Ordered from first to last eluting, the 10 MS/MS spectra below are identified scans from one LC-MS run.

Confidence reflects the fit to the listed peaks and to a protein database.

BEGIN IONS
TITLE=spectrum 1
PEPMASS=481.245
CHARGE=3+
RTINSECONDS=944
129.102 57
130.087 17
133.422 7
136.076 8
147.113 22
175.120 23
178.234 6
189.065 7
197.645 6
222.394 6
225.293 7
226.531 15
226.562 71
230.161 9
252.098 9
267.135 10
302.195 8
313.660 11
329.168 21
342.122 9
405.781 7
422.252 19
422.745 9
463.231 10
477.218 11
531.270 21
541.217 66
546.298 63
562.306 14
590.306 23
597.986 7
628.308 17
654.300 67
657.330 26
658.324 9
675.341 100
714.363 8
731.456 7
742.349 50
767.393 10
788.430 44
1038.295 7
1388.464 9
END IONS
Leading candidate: M(+15.99)GHAGAIIEGERGK
Confidence: 0.90
Could also be: none
Labelled peaks:
y1-H2O: 129.102
y1-NH3: 130.087
y1: 147.113
y6-H2O(2+): 329.168
b3: 342.122
b6-CH4SO: 477.218
b6: 541.217
y5: 546.298
b7-CH4SO: 590.306
b7: 654.300
y6-H2O: 657.330
y6-NH3: 658.324
y6: 675.341
b8: 767.393
y7: 788.430

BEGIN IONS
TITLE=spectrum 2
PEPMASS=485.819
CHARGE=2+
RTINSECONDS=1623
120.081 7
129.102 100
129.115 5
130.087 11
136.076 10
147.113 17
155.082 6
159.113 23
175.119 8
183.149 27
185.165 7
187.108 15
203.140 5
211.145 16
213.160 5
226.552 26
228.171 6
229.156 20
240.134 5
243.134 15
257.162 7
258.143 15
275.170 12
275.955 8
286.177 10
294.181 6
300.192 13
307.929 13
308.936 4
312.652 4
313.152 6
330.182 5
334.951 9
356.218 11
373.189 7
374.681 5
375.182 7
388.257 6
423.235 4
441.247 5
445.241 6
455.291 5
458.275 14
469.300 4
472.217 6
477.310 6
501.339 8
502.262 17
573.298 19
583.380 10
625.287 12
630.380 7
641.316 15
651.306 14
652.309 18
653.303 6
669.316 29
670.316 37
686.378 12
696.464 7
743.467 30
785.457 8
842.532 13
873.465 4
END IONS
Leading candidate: KVIEIIQK
Confidence: 0.99
Could also be: none
Labelled peaks:
y1-H2O: 129.102
y1-NH3: 130.087
y1: 147.113
b2-NH3: 211.145
b2: 228.171
y2-H2O: 257.162
y2-NH3: 258.143
y2: 275.170
int. IEI: 356.218
y3: 388.257
int. IEII: 469.300
parent-NH3(2+): 477.310
y4: 501.339
b5: 583.380
y5: 630.380
b6: 696.464
y6: 743.467
y7: 842.532

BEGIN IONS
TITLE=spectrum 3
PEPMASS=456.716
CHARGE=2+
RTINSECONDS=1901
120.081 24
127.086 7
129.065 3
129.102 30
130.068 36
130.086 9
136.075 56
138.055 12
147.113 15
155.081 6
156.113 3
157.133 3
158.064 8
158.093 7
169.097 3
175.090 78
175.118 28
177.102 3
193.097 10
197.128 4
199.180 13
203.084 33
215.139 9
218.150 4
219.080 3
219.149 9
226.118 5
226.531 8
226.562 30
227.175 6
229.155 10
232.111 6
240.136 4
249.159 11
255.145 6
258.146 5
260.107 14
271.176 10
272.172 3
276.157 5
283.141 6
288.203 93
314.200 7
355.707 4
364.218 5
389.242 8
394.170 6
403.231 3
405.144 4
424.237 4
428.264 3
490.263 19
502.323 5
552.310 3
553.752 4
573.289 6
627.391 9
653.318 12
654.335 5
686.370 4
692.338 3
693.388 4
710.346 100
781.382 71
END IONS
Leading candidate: MAGYSDLR
Confidence: 0.99
Could also be: none
Labelled peaks:
int. AG: 129.065
immonium Y: 136.075
y1-NH3: 158.093
a2: 175.090
y1: 175.118
b2: 203.084
a3: 232.111
b3: 260.107
y2-NH3: 271.176
y2: 288.203
y3: 403.231
y4: 490.263
y5: 653.318
y6-H2O: 692.338
y6: 710.346
y7: 781.382

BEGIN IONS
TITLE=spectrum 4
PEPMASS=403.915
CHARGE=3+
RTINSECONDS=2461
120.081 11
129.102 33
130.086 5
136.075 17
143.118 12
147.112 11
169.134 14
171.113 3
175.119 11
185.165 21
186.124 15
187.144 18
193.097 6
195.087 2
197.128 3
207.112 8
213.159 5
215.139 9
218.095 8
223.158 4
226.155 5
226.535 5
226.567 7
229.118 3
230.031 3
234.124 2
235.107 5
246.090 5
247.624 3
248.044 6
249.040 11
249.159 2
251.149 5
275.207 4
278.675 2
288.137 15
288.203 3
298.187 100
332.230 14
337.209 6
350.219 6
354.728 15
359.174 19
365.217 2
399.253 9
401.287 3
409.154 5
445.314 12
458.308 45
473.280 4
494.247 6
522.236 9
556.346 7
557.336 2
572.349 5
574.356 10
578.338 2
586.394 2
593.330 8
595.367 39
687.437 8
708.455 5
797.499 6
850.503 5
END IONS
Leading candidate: AVEIPKVVAQR
Confidence: 0.90
Could also be: none
Labelled peaks:
a2: 143.118
b2: 171.113
y1: 175.119
y7(2+): 399.253
y4: 473.280
y5: 572.349
y7: 797.499

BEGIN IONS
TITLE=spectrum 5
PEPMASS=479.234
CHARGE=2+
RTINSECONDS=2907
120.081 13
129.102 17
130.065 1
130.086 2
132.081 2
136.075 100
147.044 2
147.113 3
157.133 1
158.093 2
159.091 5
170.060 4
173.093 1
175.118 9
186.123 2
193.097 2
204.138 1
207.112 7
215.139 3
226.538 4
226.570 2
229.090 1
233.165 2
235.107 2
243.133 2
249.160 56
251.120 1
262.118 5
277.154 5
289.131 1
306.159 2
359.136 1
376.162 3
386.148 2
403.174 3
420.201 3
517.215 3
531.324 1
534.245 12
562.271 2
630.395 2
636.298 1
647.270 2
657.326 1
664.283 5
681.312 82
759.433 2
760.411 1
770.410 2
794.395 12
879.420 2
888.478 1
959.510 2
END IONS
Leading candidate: YIFNNMR
Confidence: 0.99
Could also be: none
Labelled peaks:
immonium F: 120.081
immonium Y: 136.075
y1-NH3: 158.093
y1: 175.118
int. NN: 229.090
a2: 249.160
int. FN: 262.118
b2: 277.154
y2-NH3: 289.131
y2: 306.159
int. FNN: 376.162
y3-NH3: 403.174
y3: 420.201
y4-NH3: 517.215
y4: 534.245
y5-NH3: 664.283
y5: 681.312
y6: 794.395

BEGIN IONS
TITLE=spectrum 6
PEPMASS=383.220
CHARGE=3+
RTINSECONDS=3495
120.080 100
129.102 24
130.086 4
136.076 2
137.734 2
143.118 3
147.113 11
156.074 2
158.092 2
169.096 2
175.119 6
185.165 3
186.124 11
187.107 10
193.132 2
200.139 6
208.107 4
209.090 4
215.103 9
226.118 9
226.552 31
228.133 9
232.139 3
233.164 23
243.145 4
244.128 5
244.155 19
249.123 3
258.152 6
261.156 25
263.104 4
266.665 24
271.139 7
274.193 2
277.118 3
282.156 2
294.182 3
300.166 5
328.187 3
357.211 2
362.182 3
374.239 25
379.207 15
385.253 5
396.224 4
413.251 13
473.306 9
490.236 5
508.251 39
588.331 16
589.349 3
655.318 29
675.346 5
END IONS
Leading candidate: GKNLFDVLNK
Confidence: 0.99
Could also be: none
Labelled peaks:
immonium F: 120.080
y1-H2O: 129.102
y1-NH3: 130.086
y1: 147.113
b2-NH3: 169.096
b2: 186.124
int. DV-CO: 187.107
int. NL-CO: 200.139
int. DV: 215.103
int. NL: 228.133
y2-H2O: 243.145
y2-NH3: 244.128
y2: 261.156
int. FD: 263.104
b3-H2O: 282.156
b3: 300.166
int. DVL: 328.187
y3-NH3: 357.211
y3: 374.239
a4: 385.253
b4-NH3: 396.224
b4: 413.251
y4: 473.306
y5: 588.331
b6: 675.346

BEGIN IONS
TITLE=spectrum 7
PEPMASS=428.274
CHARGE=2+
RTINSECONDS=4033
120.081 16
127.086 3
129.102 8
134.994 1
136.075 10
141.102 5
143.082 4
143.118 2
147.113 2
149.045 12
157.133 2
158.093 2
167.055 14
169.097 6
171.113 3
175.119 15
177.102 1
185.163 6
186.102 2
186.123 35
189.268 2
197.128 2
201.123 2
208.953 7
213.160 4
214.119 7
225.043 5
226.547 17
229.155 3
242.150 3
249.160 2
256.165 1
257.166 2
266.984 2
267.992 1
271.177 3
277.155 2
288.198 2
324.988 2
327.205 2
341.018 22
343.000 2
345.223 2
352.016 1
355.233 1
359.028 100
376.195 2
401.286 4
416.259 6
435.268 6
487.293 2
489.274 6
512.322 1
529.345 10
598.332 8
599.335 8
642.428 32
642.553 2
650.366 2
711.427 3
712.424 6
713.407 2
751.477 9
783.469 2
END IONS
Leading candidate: VINQLLR
Confidence: 0.90
Could also be: none
Labelled peaks:
y1-NH3: 158.093
y1: 175.119
a2: 185.163
b2: 213.160
y2-NH3: 271.177
b3: 327.205
y3: 401.286
y4-NH3: 512.322
y4: 529.345

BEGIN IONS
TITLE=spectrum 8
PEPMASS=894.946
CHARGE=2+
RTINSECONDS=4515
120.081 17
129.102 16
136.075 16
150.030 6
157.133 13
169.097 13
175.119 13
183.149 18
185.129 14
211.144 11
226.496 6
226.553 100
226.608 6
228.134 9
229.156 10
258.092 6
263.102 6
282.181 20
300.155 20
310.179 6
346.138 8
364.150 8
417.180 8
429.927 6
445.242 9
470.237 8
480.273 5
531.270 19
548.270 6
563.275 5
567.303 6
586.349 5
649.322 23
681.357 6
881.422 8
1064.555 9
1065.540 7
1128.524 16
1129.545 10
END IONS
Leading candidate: AIDFTLSNM(+15.99)VNSGIYK
Confidence: 0.99
Could also be: none
Labelled peaks:
immonium F: 120.081
y1-H2O: 129.102
immonium Y: 136.075
a2: 157.133
b2: 185.129
b3: 300.155
y2: 310.179
int. DFT-H2O: 346.138
int. DFT: 364.150
y4: 480.273
b5: 548.270
y5: 567.303
y6: 681.357
y10: 1128.524

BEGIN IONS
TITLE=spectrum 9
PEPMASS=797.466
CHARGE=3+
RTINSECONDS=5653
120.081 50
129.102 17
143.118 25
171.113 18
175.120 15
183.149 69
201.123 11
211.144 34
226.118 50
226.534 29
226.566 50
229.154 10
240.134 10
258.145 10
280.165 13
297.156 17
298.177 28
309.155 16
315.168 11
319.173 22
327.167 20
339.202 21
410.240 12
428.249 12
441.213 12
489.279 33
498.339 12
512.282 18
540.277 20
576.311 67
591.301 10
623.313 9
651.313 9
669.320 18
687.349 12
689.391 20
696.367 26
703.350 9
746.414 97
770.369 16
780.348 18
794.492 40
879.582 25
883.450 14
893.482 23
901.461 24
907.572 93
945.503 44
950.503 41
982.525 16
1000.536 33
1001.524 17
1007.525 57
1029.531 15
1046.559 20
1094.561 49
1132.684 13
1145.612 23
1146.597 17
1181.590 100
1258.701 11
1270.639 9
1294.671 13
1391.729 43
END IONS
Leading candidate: IGTRAPVVLPQIVTPELTNMLK
Confidence: 0.90
Could also be: none
Labelled peaks:
y1-H2O: 129.102
a2: 143.118
b2: 171.113
b7-H2O(2+): 339.202
b8: 794.492
a9: 879.582
b9: 907.572
y8: 945.503
y9-NH3: 1029.531
y9: 1046.559
b11: 1132.684
y10: 1145.612
y11: 1258.701

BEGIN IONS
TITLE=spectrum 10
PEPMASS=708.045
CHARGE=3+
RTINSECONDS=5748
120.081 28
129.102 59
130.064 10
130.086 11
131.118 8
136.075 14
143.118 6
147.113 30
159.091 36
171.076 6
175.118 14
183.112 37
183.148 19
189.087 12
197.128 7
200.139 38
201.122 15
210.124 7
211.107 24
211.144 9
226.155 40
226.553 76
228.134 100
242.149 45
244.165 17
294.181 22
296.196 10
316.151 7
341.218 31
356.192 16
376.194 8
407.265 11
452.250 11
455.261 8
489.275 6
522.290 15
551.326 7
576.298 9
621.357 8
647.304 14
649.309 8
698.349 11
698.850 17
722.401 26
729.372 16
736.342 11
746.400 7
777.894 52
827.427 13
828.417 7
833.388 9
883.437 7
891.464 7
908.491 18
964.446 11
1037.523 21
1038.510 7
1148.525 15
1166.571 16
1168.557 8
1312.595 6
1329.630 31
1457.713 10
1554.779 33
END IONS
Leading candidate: LNLQVPKYEEWTVDLFK
Confidence: 0.99
Could also be: none
Labelled peaks:
immonium F: 120.081
y1-H2O: 129.102
y1-NH3: 130.086
immonium Y: 136.075
y1: 147.113
immonium W: 159.091
int. TV-H2O: 183.112
int. VP: 197.128
a2: 200.139
int. TV: 201.122
b2-H2O: 210.124
b2-NH3: 211.107
int. PK: 226.155
b2: 228.134
int. LQ: 242.149
y2: 294.181
int. TVD: 316.151
b3: 341.218
int. NLQ: 356.192
y3: 407.265
b4-NH3: 452.250
int. NLQV: 455.261
y4: 522.290
b5-NH3: 551.326
y5: 621.357
int. PKYEE: 647.304
y6: 722.401
y11(2+): 729.372
y12(2+): 777.894
y13(2+): 827.427
y14(2+): 891.464
y7: 908.491
y8: 1037.523
y9: 1166.571
y10-NH3: 1312.595
y10: 1329.630
y11: 1457.713
y12: 1554.779

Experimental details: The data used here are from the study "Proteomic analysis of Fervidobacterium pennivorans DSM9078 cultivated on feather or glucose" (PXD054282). Biological source: Fervidobacterium pennivorans DSM 9078. Conditions of this sample: strain: DSM 9078; genome: CP003260. Digestion: trypsin. Measurements were performed with Orbitrap Exploris 480 as the instrument.